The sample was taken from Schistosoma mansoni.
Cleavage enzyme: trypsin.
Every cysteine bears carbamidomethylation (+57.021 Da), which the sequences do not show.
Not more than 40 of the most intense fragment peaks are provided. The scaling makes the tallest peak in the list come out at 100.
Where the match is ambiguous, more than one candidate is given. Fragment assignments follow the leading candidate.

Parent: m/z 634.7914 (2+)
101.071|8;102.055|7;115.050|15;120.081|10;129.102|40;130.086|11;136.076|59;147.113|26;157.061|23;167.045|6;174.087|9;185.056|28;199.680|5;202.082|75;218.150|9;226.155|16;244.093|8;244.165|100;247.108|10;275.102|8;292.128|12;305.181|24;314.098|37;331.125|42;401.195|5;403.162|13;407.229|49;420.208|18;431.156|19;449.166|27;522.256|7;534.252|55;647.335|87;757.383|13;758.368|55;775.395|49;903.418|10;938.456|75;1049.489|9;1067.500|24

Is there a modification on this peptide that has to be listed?
Negative.

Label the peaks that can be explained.
101.071 → immonium Q
102.055 → immonium E
129.102 → y1-H2O+
130.086 → y1-NH3+
136.076 → immonium Y
147.113 → y1+
174.087 → a2+
185.056 → b2-NH3+
202.082 → b2+
218.150 → y2+
244.093 → internal NE
292.128 → internal YQ
305.181 → y3+
314.098 → b3-NH3+
331.125 → b3+
420.208 → y4+
534.252 → y5+
647.335 → y6+
757.383 → y7-H2O+
758.368 → y7-NH3+
775.395 → y7+
938.456 → y8+
1049.489 → y9-H2O+
1067.500 → y9+

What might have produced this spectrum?
* SNEYQLNDSAK, 0.99